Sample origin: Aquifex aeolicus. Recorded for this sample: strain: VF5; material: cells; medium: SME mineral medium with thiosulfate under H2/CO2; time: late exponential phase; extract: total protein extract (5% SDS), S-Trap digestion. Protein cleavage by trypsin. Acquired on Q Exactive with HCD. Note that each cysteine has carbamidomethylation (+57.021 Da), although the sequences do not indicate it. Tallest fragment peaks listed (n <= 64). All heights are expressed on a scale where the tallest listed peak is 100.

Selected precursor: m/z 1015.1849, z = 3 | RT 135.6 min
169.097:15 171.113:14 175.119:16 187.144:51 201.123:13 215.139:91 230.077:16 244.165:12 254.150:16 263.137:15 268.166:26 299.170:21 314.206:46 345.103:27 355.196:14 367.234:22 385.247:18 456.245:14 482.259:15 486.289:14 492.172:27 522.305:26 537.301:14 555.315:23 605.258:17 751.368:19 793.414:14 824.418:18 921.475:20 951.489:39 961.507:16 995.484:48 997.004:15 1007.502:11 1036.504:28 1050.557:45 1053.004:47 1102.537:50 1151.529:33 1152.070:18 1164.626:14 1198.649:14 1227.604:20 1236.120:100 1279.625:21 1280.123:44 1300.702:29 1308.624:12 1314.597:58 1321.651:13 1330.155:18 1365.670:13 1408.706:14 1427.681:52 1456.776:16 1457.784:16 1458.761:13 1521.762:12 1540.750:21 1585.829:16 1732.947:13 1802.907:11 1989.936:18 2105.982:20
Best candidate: TLVATSPAVVN[Deamidated]GMTDEGVHIVTVNDYLAR (0.98)
Modified residues: deamidation on N11
Elemental formula: C132H215N35O45S
Mass error: -0.1 ppm
Matched intensity: 65%
Protein: Protein translocase subunit SecA (secA, O67718)
Species: Aquifex aeolicus
Observed mass: 3042.533 Da
Order not shown by the fragments: T1-L2, P7-A8, G12-D15, G17-V18, H19-I20, T22-V23, N24-D25, Y26-A28
Annotated peaks:
169.097 → internal PA
171.113 → internal VA
175.119 → y1
187.144 → a2
201.123 → internal VT
215.139 → b2
230.077 → internal ND
268.166 → internal PAV
314.206 → b3
355.196 → internal SPAV
367.234 → b4-H2O
385.247 → b4
482.259 → internal PAVVN[Deamidated]
486.289 → b5
522.305 → y4
555.315 → b6-H2O
751.368 → y6
793.414 → y14++
951.489 → y8
995.484 → y18++
1050.557 → y9
1053.004 → y19++
1102.537 → y20++
1152.070 → y21++
1227.604 → y23-NH3++
1236.120 → y23++
1279.625 → y24++
1280.123 → y24++ isotope
1300.702 → y11
1321.651 → y25-NH3++
1330.155 → y25++
1365.670 → y26++
1456.776 → y13
1457.784 → y13 isotope
1585.829 → y14
1989.936 → y18